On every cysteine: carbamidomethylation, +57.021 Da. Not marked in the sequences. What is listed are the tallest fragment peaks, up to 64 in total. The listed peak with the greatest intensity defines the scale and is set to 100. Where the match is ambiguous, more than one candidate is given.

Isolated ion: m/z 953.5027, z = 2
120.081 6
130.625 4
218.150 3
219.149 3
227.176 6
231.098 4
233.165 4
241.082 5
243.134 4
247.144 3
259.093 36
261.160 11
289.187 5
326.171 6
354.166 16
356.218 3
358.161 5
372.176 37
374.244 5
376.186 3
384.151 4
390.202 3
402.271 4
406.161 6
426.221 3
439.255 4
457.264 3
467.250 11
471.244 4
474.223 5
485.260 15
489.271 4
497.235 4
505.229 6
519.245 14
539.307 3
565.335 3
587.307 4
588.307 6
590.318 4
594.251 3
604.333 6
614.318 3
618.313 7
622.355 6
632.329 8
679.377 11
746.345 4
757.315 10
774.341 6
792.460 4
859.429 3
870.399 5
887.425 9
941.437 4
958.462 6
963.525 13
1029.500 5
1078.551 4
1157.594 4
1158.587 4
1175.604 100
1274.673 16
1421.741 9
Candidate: EEILFVPDGNLGGYIAAK, very strong
Modified residues: none; Molecular formula: C88H136N20O27; Calculated mass: 1904.9884 Da; Backbone bonds with an ion: 14 of 17; Source protein: Quinolinate synthase (nadA, A0A857DM01); Protein's organism: Dehalobacter restrictus; Residues whose order the peaks leave open: G9-N10, A17-K18
Peak labels: y(2) at 218.150 | y(3) at 289.187 | y(4) at 402.271 | y(5) at 565.335 | y(6) at 622.355 | y(7) at 679.377 | y(8) at 792.460 | y(10) at 963.525 | y(11) at 1078.551 | y(12) at 1175.604 | y(12) 2+ at 588.307 | y(13) at 1274.673 | y(14) at 1421.741 | b(2) at 259.093 | b(3) at 372.176 | b(4) at 485.260 | b(5) at 632.329 | y(12)-H2O at 1157.594 | y(12)-NH3 at 1158.587 | b(2)-H2O at 241.082 | b(3)-H2O at 354.166 | b(4)-H2O at 467.250 | b(5)-H2O at 614.318 | a(2) at 231.098 | a(4) at 457.264 | a(5) at 604.333 | int FV-CO at 219.149 | int IL at 227.176 | int LF-CO at 233.165 | int EI at 243.134 | int FV at 247.144 | int LF at 261.160 | int EIL at 356.218 | int ILF at 374.244 | int PDGN at 384.151 | int PDGNL at 497.235 | F immonium at 120.081

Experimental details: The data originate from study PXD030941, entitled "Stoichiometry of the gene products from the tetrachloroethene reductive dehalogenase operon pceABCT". Material from Dehalobacter restrictus was analysed. Enzyme: trypsin. Instrument: Orbitrap Exploris 480 (fragmentation by HCD).